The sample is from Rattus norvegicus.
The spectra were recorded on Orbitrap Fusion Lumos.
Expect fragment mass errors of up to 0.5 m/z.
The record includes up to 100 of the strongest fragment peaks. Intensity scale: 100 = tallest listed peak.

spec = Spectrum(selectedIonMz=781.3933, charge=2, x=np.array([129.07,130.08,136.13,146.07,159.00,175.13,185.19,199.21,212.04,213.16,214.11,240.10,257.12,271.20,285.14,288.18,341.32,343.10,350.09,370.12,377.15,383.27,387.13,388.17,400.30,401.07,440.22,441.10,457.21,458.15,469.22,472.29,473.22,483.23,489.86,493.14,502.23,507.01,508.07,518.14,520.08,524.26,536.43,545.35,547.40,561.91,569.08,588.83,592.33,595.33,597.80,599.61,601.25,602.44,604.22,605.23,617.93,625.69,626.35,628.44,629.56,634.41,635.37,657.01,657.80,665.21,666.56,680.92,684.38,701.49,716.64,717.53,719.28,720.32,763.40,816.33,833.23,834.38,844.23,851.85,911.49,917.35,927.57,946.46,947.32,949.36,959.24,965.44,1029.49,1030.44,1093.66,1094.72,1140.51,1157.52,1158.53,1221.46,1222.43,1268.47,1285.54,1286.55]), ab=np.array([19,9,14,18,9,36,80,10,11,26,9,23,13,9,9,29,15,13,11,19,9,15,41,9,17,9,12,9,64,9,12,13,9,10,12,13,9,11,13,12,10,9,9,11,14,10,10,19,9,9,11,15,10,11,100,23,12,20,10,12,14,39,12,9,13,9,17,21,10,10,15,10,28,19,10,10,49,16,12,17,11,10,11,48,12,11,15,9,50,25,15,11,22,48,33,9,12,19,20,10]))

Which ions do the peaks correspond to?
{"y1 +R": 175.13, "y3 +PQ": 400.30, "y4 +G": 457.21, "y5 +F": 604.22, "y6 +D": 719.28, "y7 +N": 833.23, "y8 +L": 946.46, "y9^2 +M(ox)": 547.40, "y10 +Q": 1221.46, "b2 +LV": 213.16, "b3 +Q": 341.32, "b4 +Q": 469.22, "y2-H2O": 285.14, "y4-NH3": 440.22, "y7-NH3": 816.33, "a2": 185.19, "y4 M+1": 458.15, "y5 M+1": 605.23, "y7 M+1": 834.38, "y8 M+1": 947.32}

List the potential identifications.
1. LVQQM(ox)LNDFGPQR: 99%

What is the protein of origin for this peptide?
Uroporphyrinogen decarboxylase (Urod, P32362), residues 317 to 329.

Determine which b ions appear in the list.
b2, b3 and b4.

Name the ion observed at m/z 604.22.
m/z 604.22 is y5: the last 5 residues (FGPQR), charge 1+.

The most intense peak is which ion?
Peak m/z 604.22 -> y5: the last 5 residues (FGPQR), charge 1+.